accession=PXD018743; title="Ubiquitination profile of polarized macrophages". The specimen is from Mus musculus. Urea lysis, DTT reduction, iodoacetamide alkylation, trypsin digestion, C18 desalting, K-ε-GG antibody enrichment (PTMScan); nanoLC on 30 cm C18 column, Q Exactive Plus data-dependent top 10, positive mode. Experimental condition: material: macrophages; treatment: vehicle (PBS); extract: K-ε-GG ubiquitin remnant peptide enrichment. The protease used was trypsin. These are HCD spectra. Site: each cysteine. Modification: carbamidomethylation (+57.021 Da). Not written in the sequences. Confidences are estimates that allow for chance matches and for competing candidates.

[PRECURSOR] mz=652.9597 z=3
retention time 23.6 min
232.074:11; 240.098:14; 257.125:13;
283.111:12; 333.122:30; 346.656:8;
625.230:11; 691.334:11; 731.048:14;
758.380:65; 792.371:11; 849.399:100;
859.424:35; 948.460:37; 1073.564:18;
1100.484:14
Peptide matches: {"M(+15.99)YDAQQQQVGTNK(+114.04)CR": "90%"}
Molecular formula: C77H125N27O29S2 | Precursor mass error: -0.3 ppm | Intensity explained: 48% | Cleavages seen: 5 of 14 | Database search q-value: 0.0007 | Protein match: Prolow-density lipoprotein receptor-related protein 1 (Lrp1, Q91ZX7) | Residues: 795-809 | Organism: Mus musculus | Order not shown by the fragments: M1-Q5, N12-R15
Peak identities: {"int. QQ": 257.125, "a2": 283.111, "b5": 625.230, "y4": 691.334, "y5": 792.371, "y6": 849.399, "y7": 948.460}